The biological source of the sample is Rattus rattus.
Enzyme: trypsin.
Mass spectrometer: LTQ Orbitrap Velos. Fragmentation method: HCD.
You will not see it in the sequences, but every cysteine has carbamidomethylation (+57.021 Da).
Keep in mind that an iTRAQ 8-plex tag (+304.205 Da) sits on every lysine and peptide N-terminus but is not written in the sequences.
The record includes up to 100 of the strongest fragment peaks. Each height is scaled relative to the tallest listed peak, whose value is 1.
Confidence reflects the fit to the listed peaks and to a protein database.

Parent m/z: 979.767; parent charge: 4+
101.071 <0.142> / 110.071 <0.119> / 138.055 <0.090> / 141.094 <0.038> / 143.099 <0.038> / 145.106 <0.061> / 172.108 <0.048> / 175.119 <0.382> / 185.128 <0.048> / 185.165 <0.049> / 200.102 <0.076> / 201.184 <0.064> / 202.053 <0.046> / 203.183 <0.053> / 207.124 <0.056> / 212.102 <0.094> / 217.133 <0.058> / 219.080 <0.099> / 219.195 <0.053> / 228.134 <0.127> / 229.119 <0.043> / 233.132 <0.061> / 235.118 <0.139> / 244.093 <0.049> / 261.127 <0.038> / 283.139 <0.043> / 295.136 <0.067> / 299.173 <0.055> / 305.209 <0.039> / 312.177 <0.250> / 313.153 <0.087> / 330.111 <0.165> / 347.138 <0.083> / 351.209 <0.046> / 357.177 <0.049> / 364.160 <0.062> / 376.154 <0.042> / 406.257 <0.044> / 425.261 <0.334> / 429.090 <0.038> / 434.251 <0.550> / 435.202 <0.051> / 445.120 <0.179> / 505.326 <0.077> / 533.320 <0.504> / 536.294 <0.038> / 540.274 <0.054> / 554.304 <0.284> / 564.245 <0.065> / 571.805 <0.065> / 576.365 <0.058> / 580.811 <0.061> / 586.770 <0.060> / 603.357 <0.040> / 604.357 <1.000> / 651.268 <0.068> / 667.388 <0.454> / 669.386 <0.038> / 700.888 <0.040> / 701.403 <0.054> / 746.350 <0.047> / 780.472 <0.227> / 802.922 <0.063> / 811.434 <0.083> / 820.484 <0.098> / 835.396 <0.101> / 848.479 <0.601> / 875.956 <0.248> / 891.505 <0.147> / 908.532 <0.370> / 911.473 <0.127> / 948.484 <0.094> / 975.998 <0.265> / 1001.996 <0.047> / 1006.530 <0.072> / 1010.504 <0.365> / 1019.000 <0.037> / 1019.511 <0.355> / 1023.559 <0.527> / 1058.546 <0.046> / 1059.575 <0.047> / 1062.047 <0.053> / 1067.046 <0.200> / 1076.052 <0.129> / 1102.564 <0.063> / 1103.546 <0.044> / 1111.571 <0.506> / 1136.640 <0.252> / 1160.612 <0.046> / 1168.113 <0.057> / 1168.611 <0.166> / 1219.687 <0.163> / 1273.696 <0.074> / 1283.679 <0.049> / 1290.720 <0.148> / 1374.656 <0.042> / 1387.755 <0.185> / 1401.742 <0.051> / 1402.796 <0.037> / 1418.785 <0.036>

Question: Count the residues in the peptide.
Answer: 32 amino acid residues.

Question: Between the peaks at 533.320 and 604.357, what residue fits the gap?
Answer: Gap: 71.037 | Match: alanine (A) | Residue mass: 71.037

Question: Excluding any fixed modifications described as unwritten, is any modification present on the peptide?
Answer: Modified: yes (oxidation on M23).

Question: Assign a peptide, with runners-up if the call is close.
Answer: EVAPFPNTLNPHEAESLALVQAM(ox)IDQILELHR
Posterior probability: 99%

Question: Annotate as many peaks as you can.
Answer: 101.071 = immonium Q | 110.071 = immonium H | 172.108 = int QA-CO | 175.119 = y1+ | 185.128 = int LA | 200.102 = int QA | 207.124 = int PH-CO | 212.102 = int PN | 219.080 = int AM(ox) | 228.134 = int LN | 229.119 = int ID | 233.132 = int M(ox)I-CO | 235.118 = int PH | 244.093 = int DQ | 261.127 = int M(ox)I | 295.136 = int PNT-H2O | 299.173 = int VQA | 305.209 = intact tag | 312.177 = y2+ | 313.153 = int PNT | 347.138 = int QAM(ox) | 357.177 = int IDQ | 364.160 = int PHE | 376.154 = int M(ox)ID | 406.257 = a1+ | 425.261 = y3+ | 434.251 = b1+ | 435.202 = int PHEA | 505.326 = a2+ | 533.320 = b2+ | 536.294 = y4-H2O+ | 540.274 = int PNTLN | 554.304 = y4+ | 564.245 = int PHEAE | 576.365 = a3+ | 604.357 = b3+ | 651.268 = int PHEAES | 667.388 = y5+ | 780.472 = y6+ | 802.922 = b12-NH3++ | 811.434 = b12++ | 820.484 = a5+ | 848.479 = b5+ | 875.956 = b13++ | 891.505 = y7-NH3+ | 908.532 = y7+ | 911.473 = b14++ | 975.998 = b15++ | 1006.530 = y8-NH3+ | 1010.504 = b16-H2O++ | 1019.511 = b16++ | 1023.559 = y8+ | 1059.575 = b7+ | 1067.046 = b17-H2O++ | 1076.052 = b17++ | 1102.564 = b18-H2O++ | 1111.571 = b18++ | 1136.640 = y9+ | 1168.113 = b19++ | 1219.687 = y10-CH4SO+ | 1273.696 = b9+ | 1283.679 = y10+ | 1290.720 = y11-CH4SO+ | 1387.755 = b10+ | 1418.785 = y12-CH4SO+

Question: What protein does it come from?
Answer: Hexosaminidase D (Hexd, F1LR76, Rattus norvegicus), residues 107 to 138 (other genes whose proteins hold it: 1).